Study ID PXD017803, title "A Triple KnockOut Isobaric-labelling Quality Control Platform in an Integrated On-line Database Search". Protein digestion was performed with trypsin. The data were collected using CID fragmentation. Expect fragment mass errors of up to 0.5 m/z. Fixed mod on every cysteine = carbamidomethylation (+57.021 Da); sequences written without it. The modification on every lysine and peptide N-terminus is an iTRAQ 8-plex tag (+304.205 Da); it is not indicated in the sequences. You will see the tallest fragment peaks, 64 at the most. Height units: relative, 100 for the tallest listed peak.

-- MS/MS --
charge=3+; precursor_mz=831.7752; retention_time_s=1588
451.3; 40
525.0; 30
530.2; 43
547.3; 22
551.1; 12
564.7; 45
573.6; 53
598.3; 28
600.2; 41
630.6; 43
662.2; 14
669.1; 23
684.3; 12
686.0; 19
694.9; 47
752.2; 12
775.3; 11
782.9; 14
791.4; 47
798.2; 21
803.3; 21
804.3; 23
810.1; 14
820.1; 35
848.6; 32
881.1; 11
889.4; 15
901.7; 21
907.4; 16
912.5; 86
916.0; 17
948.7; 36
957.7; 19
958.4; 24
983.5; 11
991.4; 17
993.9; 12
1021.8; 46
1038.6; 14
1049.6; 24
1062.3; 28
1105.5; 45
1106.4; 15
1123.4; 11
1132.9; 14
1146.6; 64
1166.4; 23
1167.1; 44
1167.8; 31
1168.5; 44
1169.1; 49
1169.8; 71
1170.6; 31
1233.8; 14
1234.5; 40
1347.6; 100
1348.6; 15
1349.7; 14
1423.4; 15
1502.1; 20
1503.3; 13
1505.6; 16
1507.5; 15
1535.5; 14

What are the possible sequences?
LEDINTDELPHGGEAFK
Certainty: 0.99

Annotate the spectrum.
y1 at 451.3; b2 at 547.3; y13^3+ or y8^2+ at 573.6; y2 at 598.3; y9^2+ at 630.6; b3 at 662.2; y10-18^2+ at 686.0; y10^2+ at 694.9; b4 at 775.3; b11-17^2+ or b11-18^2+ at 782.9; b11^2+ at 791.4; y12^2+ at 803.3; b12^2+ at 820.1; b13^2+ at 848.6; b5 at 889.4; y14-18^2+ at 907.4; y6 at 912.5; b15^2+ at 948.7; b16^2+ at 1021.8; y16^2+ at 1038.6; y7 at 1049.6; b7 at 1105.5; b7 isotope at 1106.4; y8 at 1146.6; b8 at 1234.5; b9 at 1347.6; b9 isotope at 1348.6

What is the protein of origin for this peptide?
Nucleoporin NUP159 (NUP159, P40477), residues 1081 to 1097.

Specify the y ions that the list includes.
y1, y2, y6, y7, y8, y9, y10, y12 and y16.

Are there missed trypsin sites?
Missed cleavages: none.

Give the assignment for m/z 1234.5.
You are looking at b8 at m/z 1234.5, which corresponds to the first 8 residues (LEDINTDE), charge 1+.